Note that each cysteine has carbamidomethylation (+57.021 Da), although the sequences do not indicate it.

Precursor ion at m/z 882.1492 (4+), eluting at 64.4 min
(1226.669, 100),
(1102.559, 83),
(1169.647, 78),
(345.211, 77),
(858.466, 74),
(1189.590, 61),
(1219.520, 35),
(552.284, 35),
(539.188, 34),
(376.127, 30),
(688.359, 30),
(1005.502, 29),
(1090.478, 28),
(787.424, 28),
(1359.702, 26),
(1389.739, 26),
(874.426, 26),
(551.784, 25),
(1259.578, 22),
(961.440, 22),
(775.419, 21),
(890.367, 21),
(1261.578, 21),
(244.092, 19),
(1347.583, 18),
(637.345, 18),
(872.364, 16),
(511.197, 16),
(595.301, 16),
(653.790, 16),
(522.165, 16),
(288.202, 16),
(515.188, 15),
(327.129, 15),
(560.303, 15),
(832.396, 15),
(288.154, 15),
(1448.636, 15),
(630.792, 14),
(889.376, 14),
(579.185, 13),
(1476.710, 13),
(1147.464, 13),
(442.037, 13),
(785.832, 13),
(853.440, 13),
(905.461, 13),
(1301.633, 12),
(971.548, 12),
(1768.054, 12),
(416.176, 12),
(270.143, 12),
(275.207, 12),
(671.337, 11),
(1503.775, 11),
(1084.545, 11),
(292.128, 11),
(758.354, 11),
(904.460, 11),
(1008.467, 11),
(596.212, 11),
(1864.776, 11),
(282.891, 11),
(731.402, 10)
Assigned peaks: [(345.211, "y(3) +PTK"), (775.419, "y(7)"), (904.460, "y(8) +E"), (1005.502, "y(9) +T"), (1102.559, "y(10) +P"), (551.784, "y(10)++"), (1189.590, "y(11) +S"), (595.301, "y(11)++"), (288.154, "b(3) +SLS"), (832.396, "b(7)"), (961.440, "b(8) +E"), (1090.478, "b(9) +E"), (1219.520, "b(10) +E"), (1347.583, "b(11) +Q"), (1448.636, "b(12) +T"), (1864.776, "b(16)"), (1084.545, "y(10)-H2O"), (270.143, "b(3)-H2O"), (416.176, "internal ETAN")]
Ranked matches:
  SLSMQREEEEQTDETANETQSPTETDTLPTK 90%
Modifications: none
Molecular formula: C141H229N39O64S
Mass error: +2.6 ppm
Bond coverage: 14 of 30
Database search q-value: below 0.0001
Protein's organism: Sparus aurata
Measured neutral mass: 3524.568 Da
Apparently also in the isolation window: M[Oxidation]GGNYGPTIAVQNEAVK, 2+, precursor 882.93. Ions: b(4) 376.127, b(5) 539.188, y(5) 560.303, b(6) 596.212, y(6) 688.359, y(7) 787.424, y(8) 858.466, y(9) 971.548, y(11) 1169.647, y(12) 1226.669, y(13) 1389.739, y(14) 1503.775

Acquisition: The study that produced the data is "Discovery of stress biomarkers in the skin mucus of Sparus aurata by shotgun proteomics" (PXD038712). Sample organism: Sparus aurata. The sample: material: skin mucus; treatment: hypoxia. Cleaved with trypsin. Run on Q Exactive.